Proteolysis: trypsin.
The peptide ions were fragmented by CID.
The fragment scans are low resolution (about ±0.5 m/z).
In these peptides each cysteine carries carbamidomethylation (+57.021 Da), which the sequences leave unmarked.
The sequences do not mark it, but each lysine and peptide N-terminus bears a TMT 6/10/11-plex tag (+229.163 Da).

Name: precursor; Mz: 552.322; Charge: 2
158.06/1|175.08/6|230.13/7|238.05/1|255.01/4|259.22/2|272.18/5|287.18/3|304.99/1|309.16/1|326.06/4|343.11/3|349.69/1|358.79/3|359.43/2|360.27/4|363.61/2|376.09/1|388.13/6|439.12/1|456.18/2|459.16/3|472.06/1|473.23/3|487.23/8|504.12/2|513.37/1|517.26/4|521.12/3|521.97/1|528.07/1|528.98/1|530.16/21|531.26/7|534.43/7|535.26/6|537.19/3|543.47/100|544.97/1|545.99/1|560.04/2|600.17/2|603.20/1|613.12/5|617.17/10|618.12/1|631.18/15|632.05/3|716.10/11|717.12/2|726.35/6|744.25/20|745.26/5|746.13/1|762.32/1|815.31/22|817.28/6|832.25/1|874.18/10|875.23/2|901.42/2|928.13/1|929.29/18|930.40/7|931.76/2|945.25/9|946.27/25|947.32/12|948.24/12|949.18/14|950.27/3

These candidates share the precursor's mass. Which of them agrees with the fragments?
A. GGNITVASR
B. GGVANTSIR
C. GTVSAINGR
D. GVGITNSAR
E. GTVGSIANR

The peptide is GTVGSIANR (E). Totals of matched b and y ions: 4 for A, 4 for B, 13 for C, 5 for D and 16 for E.

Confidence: almost certain
Peaks accounted for:
- y1, 175.08
- b1, 287.18
- y3-NH3, 343.11
- b2, 388.13
- y4-NH3, 456.18
- a3, 459.16
- y4, 473.23
- b3, 487.23
- precursor-H2O^2, 543.47
- y6-NH3, 600.17
- b5-H2O, 613.12
- y6, 617.17
- y6+i, 618.12
- b5, 631.18
- b5+i, 632.05
- y7, 716.10
- y7+i, 717.12
- b6-H2O, 726.35
- b6, 744.25
- b6+i, 745.26
- b7, 815.31
- y8, 817.28
- a8, 901.42
- b8, 929.29
- b8+i, 930.40